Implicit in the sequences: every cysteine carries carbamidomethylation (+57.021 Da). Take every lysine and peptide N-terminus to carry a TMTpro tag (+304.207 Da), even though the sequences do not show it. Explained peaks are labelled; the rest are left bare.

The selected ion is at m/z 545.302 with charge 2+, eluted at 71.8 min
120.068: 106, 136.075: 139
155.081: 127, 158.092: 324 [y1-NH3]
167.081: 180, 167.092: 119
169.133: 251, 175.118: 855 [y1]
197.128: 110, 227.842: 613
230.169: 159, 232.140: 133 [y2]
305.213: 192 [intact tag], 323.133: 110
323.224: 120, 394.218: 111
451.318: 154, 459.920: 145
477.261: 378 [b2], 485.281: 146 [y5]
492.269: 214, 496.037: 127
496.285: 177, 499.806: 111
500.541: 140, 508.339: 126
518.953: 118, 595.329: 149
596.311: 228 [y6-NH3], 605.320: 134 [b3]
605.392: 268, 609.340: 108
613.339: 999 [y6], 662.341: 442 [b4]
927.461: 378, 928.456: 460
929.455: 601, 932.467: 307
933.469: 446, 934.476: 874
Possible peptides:
  GDQGPVGR | 0.99
PTMs: only the fixed ones; Calculated monoisotopic mass: 1088.5899 Da; Explained intensity: 35%; Bond coverage: 5 of 7; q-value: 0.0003; Protein match: Collagen alpha-2(I) chain (COL1A2, P08123); Protein positions: 823-830; Organism: Homo sapiens; Order not shown by the fragments: G1-D2, P5-V6

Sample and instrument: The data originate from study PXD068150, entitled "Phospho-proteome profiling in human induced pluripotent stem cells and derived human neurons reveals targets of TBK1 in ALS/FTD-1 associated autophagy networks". The sample analysed here came from Homo sapiens. Recorded for this sample: method: TMTpro 18-plex, Orbitrap HCD MS2. The protease here was trypsin. Precursors were fragmented using HCD.